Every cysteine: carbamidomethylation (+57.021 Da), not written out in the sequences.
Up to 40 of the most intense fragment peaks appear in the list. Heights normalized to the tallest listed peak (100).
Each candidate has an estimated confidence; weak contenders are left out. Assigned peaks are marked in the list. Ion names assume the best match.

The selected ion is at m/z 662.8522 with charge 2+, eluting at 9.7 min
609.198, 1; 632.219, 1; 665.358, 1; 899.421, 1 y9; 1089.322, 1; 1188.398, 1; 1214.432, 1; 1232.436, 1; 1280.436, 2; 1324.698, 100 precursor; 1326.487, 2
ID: LGVRPSQ[Deamidated]GGEAPR - 0.50
Neutral mass: 1323.690 Da

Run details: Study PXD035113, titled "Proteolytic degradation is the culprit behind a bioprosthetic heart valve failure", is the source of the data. Sample source (organism): Homo sapiens. enzyme=trypsin. Note that the instrument was maXis.